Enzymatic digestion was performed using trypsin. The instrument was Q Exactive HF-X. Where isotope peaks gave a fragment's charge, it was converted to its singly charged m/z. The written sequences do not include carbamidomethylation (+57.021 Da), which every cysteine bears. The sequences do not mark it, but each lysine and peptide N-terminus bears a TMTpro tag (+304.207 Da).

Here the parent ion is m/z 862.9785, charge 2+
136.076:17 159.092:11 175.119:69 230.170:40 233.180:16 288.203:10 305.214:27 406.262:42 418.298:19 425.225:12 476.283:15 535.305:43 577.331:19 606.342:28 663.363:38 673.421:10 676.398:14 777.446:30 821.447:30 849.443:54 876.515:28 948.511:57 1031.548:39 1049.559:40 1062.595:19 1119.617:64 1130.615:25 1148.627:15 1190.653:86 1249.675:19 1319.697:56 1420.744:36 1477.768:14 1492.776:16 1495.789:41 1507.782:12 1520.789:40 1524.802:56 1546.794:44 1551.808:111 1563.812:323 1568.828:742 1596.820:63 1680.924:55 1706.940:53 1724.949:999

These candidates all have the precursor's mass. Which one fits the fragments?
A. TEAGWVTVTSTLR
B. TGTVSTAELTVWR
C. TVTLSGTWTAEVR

A fits best.

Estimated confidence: 0.99
Annotation:
* 1724.949 = precursor
* 1190.653 = y11
* 175.119 = y1
* 1119.617 = y10
* 948.511 = b6
* 1319.697 = y12
* 849.443 = b5
* 535.305 = b2
* 406.262 = b1
* 1049.559 = b7
* 1031.548 = b7-H2O
* 663.363 = b4
* 777.446 = y7
* 821.447 = a5
* 876.515 = y8
* 606.342 = b3
* 305.214 = cleaved tag
* 1130.615 = b8-H2O
* 1062.595 = y9
* 577.331 = y5
* 1249.675 = b9
* 1148.627 = b8
* 476.283 = y4
* 676.398 = y6
* 159.092 = imm. W
* 288.203 = y2